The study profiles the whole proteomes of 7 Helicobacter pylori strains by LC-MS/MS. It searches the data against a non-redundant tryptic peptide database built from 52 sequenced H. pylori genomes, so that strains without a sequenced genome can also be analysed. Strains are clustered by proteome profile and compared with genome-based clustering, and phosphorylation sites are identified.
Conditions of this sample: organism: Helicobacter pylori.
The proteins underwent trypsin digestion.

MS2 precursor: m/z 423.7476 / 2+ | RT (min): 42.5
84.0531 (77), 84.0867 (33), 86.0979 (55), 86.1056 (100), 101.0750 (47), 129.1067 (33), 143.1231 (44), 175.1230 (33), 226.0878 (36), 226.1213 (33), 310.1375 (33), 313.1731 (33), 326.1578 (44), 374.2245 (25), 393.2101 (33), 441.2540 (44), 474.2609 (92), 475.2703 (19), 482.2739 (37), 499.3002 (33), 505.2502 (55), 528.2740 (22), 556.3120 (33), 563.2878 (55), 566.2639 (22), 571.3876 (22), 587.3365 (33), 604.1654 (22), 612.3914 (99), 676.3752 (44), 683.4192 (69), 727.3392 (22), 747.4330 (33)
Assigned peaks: {"y4": 563.2878, "y5 +I": 676.3752, "y6 +A": 747.4330, "y4-CH4SO": 499.3002, "y6-CH4SO": 683.4192, "immonium L/I": 86.0979}
Top candidate: VAIM[Oxidation]QLR 0.90
Mods: oxidation on M4
Elemental formula: C36H67N11O10S
Theoretical neutral mass: 845.4793 Da
Precursor error: +1.6 ppm
Explained intensity: 20%
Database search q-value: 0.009
Measured neutral mass: 845.481 Da